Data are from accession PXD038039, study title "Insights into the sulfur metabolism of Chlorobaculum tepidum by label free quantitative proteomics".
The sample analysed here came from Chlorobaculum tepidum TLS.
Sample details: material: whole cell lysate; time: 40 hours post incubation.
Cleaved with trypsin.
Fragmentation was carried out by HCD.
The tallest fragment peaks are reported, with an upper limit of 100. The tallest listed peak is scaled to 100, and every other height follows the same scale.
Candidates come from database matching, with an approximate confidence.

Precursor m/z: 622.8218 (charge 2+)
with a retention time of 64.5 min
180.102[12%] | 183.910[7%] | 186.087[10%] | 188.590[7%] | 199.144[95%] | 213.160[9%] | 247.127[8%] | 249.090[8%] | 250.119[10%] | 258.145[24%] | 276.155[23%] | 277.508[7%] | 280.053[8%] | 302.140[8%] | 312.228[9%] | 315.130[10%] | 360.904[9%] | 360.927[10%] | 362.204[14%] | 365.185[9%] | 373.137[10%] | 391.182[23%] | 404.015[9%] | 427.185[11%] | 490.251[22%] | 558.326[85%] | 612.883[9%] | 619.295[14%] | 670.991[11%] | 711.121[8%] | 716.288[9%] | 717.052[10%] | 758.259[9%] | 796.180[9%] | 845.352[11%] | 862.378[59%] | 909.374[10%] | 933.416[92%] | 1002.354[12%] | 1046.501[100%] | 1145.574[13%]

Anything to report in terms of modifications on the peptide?
Nope.

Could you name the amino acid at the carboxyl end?
K, lysine.

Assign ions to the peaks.
276.155 is y2 +EK, 391.182 is y3 +D, 490.251 is y4 +V, 619.295 is y5 +E, 862.378 is y7 +NE, 933.416 is y8 +A, 1046.501 is y9 +L, 1145.574 is y10 +V, 199.144 is b2 +VV, 312.228 is b3 +L, 258.145 is y2-H2O, 845.352 is y7-NH3, 186.087 is internal-AN, 213.160 is internal-VL, 315.130 is internal-ANE, 373.137 is internal-NEE

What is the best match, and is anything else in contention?
VVLANEEVDEK (confidence 0.99)